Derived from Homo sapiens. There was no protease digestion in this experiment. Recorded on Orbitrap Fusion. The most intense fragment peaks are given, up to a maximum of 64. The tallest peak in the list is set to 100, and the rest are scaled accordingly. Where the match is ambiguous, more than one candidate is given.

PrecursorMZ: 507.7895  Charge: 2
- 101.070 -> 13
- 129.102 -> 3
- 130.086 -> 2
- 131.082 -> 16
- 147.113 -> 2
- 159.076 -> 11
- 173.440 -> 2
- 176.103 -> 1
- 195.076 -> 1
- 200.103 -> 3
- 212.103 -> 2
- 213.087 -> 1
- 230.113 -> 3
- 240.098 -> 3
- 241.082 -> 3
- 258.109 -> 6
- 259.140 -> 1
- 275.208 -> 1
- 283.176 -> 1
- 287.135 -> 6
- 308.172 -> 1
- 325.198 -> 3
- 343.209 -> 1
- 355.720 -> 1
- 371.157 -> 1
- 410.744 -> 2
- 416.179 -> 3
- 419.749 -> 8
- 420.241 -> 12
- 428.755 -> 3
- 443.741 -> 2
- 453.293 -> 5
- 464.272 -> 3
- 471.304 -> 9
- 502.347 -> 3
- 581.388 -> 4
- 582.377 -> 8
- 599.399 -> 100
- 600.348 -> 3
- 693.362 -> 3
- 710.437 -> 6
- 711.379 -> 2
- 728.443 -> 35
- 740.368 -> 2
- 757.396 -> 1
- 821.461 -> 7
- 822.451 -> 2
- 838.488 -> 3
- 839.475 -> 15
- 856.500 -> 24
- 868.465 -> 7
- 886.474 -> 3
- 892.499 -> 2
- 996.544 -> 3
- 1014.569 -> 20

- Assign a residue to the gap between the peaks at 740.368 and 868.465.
  The distance between the peaks is 128.097, which fits the residue mass of lysine (K), 128.095.

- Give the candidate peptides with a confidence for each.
  SAQEPARKK
Est. probability: 0.99
Runners-up: nothing close

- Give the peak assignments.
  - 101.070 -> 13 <imm. Q>
- 129.102 -> 3 <y1-H2O>
- 130.086 -> 2 <y1-NH3>
- 131.082 -> 16 <a2>
- 147.113 -> 2 <y1>
- 159.076 -> 11 <b2>
- 173.440 -> 2 <?>
- 176.103 -> 1 <?>
- 195.076 -> 1 <?>
- 200.103 -> 3 <AQ internal>
- 212.103 -> 2 <?>
- 213.087 -> 1 <?>
- 230.113 -> 3 <QE-CO internal>
- 240.098 -> 3 <QE-H2O internal>
- 241.082 -> 3 <?>
- 258.109 -> 6 <QE internal>
- 259.140 -> 1 <a3>
- 275.208 -> 1 <y2>
- 283.176 -> 1 <?>
- 287.135 -> 6 <b3>
- 308.172 -> 1 <?>
- 325.198 -> 3 <PAR internal>
- 343.209 -> 1 <?>
- 355.720 -> 1 <y6-H2O++>
- 371.157 -> 1 <?>
- 410.744 -> 2 <?>
- 416.179 -> 3 <b4>
- 419.749 -> 8 <y7-H2O++>
- 420.241 -> 12 <y7-NH3++>
- 428.755 -> 3 <y7++>
- 443.741 -> 2 <?>
- 453.293 -> 5 <PARK internal>
- 464.272 -> 3 <y8++>
- 471.304 -> 9 <?>
- 502.347 -> 3 <y4>
- 581.388 -> 4 <?>
- 582.377 -> 8 <y5-NH3>
- 599.399 -> 100 <y5>
- 600.348 -> 3 <?>
- 693.362 -> 3 <?>
- 710.437 -> 6 <y6-H2O>
- 711.379 -> 2 <?>
- 728.443 -> 35 <y6>
- 740.368 -> 2 <b7>
- 757.396 -> 1 <?>
- 821.461 -> 7 <?>
- 822.451 -> 2 <?>
- 838.488 -> 3 <y7-H2O>
- 839.475 -> 15 <y7-NH3>
- 856.500 -> 24 <y7>
- 868.465 -> 7 <b8>
- 886.474 -> 3 <?>
- 892.499 -> 2 <?>
- 996.544 -> 3 <?>
- 1014.569 -> 20 <p>

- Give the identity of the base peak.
  What appears at m/z 599.399 is y5, namely the last 5 residues (PARKK), charge 1+.